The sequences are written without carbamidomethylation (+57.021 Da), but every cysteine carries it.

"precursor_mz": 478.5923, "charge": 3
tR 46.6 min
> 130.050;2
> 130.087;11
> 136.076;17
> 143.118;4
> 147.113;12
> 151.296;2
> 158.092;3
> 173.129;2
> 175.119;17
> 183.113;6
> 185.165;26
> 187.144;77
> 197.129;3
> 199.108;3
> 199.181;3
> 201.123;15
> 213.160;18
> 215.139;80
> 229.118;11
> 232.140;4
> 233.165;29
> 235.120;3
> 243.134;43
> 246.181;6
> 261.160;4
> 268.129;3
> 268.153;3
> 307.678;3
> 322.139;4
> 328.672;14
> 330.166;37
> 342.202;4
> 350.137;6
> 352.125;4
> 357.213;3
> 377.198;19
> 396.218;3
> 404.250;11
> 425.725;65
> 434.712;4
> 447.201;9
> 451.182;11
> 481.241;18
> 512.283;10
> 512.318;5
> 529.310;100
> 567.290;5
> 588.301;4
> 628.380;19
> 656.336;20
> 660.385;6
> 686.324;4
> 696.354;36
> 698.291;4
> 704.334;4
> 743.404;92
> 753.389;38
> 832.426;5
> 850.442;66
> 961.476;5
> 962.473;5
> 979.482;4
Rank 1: LEVLEPPHDASVK
Chance of being right: 99%
Runners-up: nothing close
Modifications: none; Error: -0.8 ppm; Share of listed intensity explained: 48%; Bond coverage: 9 of 12; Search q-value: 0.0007; Source protein: Obscurin (Obscn, A2AAJ9); Protein positions: 5378-5390; Taxon: Mus musculus; Observed mass: 1432.755 Da; Order taken from the database: L1-E2, H8-D9, A10-S11
Explained peaks:
215.14: a2+
850.44: y8+
425.73: y8++
243.13: b2+
753.39: y7+
185.17: internal VL-CO
656.34: y6+
377.20: y7++
481.24: y9-H2O++
213.16: internal VL
201.12: internal EV-CO
328.67: y6++
147.11: y1+
404.25: y4+
130.09: y1-NH3+
229.12: internal EV
447.20: internal PPHD
246.18: y2+
962.47: y9-H2O+ isotope
832.43: y8-H2O+
961.48: y9-H2O+
979.48: y9+
342.20: b3+
235.12: internal PH

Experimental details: Organism of origin: Mus musculus. Sample conditions: material: soleus muscle fiber sarcoplasm, laser-microdissected; extract: tryptic digest. Proteins were proteolysed with trypsin. The instrument was Q Exactive.